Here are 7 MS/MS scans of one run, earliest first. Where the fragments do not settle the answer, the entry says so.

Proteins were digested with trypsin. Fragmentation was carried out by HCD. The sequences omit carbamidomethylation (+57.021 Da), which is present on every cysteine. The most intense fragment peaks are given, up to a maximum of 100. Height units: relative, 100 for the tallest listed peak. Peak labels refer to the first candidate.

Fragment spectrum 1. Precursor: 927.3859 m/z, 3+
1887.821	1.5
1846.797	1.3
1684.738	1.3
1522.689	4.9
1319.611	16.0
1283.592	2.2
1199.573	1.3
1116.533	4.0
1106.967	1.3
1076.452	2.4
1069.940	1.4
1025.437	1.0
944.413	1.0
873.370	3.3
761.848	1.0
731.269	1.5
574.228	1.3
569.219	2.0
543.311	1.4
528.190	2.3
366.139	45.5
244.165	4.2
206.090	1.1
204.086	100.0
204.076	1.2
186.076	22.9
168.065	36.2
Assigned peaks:
y2 +PK	244.17
y5 +LAD	543.31
b5	574.23
b8 +LAD	873.37
oxonium HexNAc-2H2O	168.07
oxonium HexNAc-H2O	186.08
oxonium HexNAc	204.09
oxonium HexHexNAc	366.14
oxonium Hex2HexNAc	528.19
Y2²⁺	761.85
Y0	1116.53
Y1	1319.61
Y2	1522.69
Y3	1684.74
Y4	1846.80
Call: N[+1663.6082]ECGILADPK, probability 90%
Mass error: -0.1 ppm
Order taken from the database: N1-I5, L6-D8, P9-K10

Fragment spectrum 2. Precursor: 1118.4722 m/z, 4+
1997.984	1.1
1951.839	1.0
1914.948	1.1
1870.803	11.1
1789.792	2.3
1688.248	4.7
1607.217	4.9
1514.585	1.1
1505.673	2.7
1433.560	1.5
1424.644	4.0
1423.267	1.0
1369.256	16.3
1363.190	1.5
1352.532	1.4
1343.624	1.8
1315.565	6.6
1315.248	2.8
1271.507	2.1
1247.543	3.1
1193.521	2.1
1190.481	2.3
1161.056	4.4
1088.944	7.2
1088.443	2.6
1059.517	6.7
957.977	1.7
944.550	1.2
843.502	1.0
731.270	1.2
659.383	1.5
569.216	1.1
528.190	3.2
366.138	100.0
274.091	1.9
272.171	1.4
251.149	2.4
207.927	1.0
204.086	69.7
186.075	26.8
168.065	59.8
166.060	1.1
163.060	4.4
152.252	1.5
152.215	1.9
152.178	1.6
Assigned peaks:
y2 +PR	272.17
y6	659.38
y8 +AL	843.50
y9 +T	944.55
b2 +IH	251.15
oxonium HexNAc-2H2O	168.07
oxonium HexNAc-H2O	186.08
oxonium HexNAc	204.09
oxonium HexHexNAc	366.14
oxonium Hex2HexNAc	528.19
Y0²⁺	957.98
Y1²⁺	1059.52
Y2²⁺	1161.06
Y0	1914.95
Call: IHMDCSN[+2555.9254]LTALATSKPR, probability 90%
Mass error: -2.4 ppm
Order taken from the database: I1-H2, M3-L8, A10-L11, A12-K15, P16-R17

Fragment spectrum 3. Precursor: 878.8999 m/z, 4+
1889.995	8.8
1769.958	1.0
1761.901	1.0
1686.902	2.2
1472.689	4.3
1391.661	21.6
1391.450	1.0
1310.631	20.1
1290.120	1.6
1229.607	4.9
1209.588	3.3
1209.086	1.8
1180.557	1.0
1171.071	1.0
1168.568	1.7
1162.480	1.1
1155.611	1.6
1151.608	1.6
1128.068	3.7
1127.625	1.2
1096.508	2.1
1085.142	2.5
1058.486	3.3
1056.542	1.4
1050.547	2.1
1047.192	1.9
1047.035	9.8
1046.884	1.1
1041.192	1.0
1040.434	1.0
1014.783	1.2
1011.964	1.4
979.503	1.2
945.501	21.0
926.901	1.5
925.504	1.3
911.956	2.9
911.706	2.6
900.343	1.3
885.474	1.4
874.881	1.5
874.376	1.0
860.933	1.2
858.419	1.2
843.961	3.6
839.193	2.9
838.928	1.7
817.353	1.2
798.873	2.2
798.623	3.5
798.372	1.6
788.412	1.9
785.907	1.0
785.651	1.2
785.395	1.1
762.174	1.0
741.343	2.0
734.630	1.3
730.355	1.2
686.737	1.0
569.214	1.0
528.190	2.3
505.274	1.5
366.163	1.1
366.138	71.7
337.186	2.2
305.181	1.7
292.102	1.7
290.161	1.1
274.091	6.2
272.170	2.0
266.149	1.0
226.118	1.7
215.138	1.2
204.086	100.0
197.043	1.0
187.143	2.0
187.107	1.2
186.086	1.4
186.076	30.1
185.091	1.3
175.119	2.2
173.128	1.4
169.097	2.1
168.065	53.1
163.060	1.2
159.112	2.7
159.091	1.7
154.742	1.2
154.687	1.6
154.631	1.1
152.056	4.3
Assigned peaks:
y3 +SAK	305.18
b9	925.50
b10 +M	1056.54
b11 +V	1155.61
y15-NH3²⁺	785.91
a2	173.13
a11	1127.63
oxonium HexNAc-2H2O	168.07
oxonium HexNAc-H2O	186.08
oxonium HexNAc	204.09
oxonium HexHexNAc	366.14
oxonium Hex2HexNAc	528.19
Y0²⁺	843.96
Y1²⁺	945.50
Y2²⁺	1047.04
Y3²⁺	1128.07
Y4²⁺	1209.09
Y5²⁺	1290.12
Y0	1686.90
Y1	1890.00
int(SV-CO)	159.11
int(SV-H2O)	169.10
int(SV)	187.11
Y4²⁺ 13C	1209.59
Call: VTVRPGESVMVNISAK with an N-glycan of about 1826 Da, composition not settled, probability 90%

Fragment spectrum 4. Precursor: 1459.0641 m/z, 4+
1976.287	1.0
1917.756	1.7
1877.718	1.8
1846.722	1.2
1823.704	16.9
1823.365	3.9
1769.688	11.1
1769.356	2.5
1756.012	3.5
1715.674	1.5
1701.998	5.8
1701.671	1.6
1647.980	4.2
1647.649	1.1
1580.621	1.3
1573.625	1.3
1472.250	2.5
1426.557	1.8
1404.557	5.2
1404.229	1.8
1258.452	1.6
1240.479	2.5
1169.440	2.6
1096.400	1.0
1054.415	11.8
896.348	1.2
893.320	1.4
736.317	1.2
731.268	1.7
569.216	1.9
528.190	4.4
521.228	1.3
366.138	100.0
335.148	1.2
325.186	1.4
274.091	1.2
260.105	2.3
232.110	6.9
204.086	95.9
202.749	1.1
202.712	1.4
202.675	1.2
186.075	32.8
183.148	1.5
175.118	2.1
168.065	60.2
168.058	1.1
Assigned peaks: no ion series assigned
Call: unidentified

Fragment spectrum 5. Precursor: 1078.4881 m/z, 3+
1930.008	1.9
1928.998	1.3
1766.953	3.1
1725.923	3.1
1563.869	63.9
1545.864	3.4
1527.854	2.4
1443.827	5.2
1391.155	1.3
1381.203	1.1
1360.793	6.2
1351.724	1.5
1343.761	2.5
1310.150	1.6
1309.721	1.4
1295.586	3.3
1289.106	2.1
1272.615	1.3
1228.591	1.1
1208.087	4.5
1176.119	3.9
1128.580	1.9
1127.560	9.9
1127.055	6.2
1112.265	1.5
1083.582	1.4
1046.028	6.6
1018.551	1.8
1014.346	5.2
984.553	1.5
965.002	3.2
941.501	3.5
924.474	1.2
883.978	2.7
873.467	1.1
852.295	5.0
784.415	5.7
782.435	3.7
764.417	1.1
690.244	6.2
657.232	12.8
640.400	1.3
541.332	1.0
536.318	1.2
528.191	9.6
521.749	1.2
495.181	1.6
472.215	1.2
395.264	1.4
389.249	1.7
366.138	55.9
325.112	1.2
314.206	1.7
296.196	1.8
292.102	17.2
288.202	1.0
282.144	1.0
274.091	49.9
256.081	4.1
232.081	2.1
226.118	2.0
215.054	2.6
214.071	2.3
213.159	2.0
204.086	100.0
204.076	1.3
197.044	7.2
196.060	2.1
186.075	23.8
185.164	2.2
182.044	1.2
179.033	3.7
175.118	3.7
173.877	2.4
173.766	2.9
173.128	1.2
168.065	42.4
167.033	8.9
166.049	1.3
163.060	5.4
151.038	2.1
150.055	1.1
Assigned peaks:
y1 +R	175.12
y2 +L	288.20
y3 +T	389.25
y4 +F	536.32
b2 +VI	213.16
b3 +T	314.21
b5 +VQ	541.33
b6 +V	640.40
b3-H2O	296.20
b4-H2O	395.26
a2	185.16
oxonium HexNAc-2H2O	168.07
oxonium HexNAc-H2O	186.08
oxonium HexNAc	204.09
oxonium NeuAc-H2O	274.09
oxonium NeuAc	292.10
oxonium HexHexNAc	366.14
oxonium Hex2HexNAc	528.19
oxonium HexHexNAcNeuAc	657.23
Y1²⁺	782.44
Y2²⁺	883.98
Y3²⁺	965.00
Y4²⁺	1046.03
Y5²⁺	1127.06
Y0	1360.79
Y1	1563.87
Y2	1766.95
Y3	1929.00
Y5²⁺ 13C	1127.56
Y3 13C	1930.01
Call: VITVQVAN[+1872.6505]FTLR, probability 90%
Mass error: +1.4 ppm
Order taken from the database: V1-I2, V4-Q5, A7-N8

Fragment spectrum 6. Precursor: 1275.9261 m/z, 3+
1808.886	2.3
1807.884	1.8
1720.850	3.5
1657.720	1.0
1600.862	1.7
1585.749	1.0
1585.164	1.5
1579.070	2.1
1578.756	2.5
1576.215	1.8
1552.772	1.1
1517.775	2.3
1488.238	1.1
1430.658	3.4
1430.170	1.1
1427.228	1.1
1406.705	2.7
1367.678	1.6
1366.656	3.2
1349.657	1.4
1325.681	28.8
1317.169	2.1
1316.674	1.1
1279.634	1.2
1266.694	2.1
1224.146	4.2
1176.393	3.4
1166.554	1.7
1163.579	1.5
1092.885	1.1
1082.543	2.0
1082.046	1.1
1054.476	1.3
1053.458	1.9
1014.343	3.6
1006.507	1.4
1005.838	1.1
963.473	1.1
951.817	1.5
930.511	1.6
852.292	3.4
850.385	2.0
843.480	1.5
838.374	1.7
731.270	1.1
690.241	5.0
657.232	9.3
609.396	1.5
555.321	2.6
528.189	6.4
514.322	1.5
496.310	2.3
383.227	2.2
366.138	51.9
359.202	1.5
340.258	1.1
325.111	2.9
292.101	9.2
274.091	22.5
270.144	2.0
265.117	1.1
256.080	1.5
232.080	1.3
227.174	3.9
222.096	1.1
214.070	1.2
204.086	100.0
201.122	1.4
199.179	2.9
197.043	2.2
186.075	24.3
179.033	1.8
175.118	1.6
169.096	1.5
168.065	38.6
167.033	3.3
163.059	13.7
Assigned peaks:
y8	850.39
y9 +L	963.47
y11 +SI	1163.58
y15	1517.78
b2 +LL	227.17
b3 +I	340.26
b5 +SS	514.32
b8 +LSE	843.48
b9 +S	930.51
b5-H2O	496.31
b6-H2O	609.40
b13-H2O	1266.69
a2	199.18
oxonium HexNAc-2H2O	168.07
oxonium HexNAc-H2O	186.08
oxonium HexNAc	204.09
oxonium HexHexNAc	366.14
oxonium Hex2HexNAc	528.19
Y2³⁺	951.82
Y3³⁺	1005.84
Y0²⁺	1224.15
Y1²⁺	1325.68
Y2²⁺	1427.23
int(PA)	169.10
int(IS)	201.12
Call: LLISSLSESPASVSILSQADNTSK carrying about 1378 Da of N-glycan of unsettled composition, probability 90%

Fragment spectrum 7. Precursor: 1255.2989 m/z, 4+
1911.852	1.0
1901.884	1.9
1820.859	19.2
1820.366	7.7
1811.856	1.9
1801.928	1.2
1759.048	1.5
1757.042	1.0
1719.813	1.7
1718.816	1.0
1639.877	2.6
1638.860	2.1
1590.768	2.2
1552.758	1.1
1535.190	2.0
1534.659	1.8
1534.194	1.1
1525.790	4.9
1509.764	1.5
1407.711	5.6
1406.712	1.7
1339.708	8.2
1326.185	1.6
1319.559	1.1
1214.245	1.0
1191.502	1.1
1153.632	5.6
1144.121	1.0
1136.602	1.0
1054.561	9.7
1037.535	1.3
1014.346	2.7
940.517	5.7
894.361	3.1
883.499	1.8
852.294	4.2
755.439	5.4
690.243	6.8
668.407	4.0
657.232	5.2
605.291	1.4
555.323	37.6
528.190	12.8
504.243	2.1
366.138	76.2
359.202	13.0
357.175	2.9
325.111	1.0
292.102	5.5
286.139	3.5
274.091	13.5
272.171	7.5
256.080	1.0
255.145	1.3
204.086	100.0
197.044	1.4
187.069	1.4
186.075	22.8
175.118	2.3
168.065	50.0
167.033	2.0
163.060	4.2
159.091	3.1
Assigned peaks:
y1 +R	175.12
y2 +P	272.17
y3 +S	359.20
y5 +PV	555.32
y6 +L	668.41
y7 +S	755.44
y8 +Q	883.50
y9 +G	940.52
y10 +N	1054.56
y11 +V	1153.63
y12 +W	1339.71
y13 +W	1525.79
y14 +L	1638.86
y15 +Y	1801.93
b2 +DA	187.07
b3 +V	286.14
b4 +A	357.18
b5 +F	504.24
b6 +T	605.29
b8 +CE	894.36
b11 +PEA	1191.50
b12 +Q	1319.56
b17	1911.85
y2-NH3	255.15
y10-NH3	1037.54
y11-NH3	1136.60
oxonium HexNAc-2H2O	168.07
oxonium HexNAc-H2O	186.08
oxonium HexNAc	204.09
oxonium HexHexNAc	366.14
oxonium Hex2HexNAc	528.19
Y0²⁺	1718.82
Y1²⁺	1820.37
imm. W	159.09
y14 13C	1639.88
Y1²⁺ 13C	1820.86
Call: DAVAFTCEPEAQNTTYLWWVNGQSLPVSPR plus an N-glycan near 1582 Da; its composition is open, probability 90%